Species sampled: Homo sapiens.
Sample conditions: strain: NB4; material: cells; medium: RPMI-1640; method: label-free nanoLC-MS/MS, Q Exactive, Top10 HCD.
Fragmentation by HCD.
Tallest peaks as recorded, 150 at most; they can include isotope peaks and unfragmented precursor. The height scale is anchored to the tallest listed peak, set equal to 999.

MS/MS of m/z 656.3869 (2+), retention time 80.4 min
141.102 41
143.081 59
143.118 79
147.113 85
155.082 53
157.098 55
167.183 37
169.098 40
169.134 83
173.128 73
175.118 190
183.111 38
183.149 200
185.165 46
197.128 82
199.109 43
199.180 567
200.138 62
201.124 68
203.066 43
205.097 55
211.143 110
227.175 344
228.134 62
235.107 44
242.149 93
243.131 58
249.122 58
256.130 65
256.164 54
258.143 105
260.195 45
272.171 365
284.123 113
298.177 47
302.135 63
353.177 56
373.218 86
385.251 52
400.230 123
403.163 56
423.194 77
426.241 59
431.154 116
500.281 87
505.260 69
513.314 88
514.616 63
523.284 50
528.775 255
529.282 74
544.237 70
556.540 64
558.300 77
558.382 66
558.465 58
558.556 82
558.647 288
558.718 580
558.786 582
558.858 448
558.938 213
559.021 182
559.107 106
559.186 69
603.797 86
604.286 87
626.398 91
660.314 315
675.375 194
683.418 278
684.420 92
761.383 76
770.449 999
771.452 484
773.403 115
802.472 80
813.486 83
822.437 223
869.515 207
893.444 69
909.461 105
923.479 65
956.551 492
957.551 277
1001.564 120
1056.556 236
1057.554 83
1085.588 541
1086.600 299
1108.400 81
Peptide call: LLESVSGLLQPR
Estimated confidence: firm, 99%
Other candidates: n/a
Formula: C58H102N16O18
Mass error: +2.6 ppm
Backbone bonds with an ion: 10 of 11
Protein: Proline-, glutamic acid- and leucine-rich protein 1 (PELP1, Q8IZL8)
Location: 37-48
Protein's organism: Homo sapiens
Precursor neutral mass: 1310.759 Da
Stretches of unproven order: none
Ion assignments: 175.118 (y1+); 199.180 (a2+); 227.175 (b2+); 258.143 (int. SGL); 272.171 (y2+); 400.230 (y3+); 513.314 (y4+); 626.398 (y5+); 683.418 (y6+); 684.420 (y6+ isotope); 770.449 (y7+); 771.452 (y7+ isotope); 869.515 (y8+); 956.551 (y9+); 957.551 (y9+ isotope); 1085.588 (y10+); 1086.600 (y10+ isotope)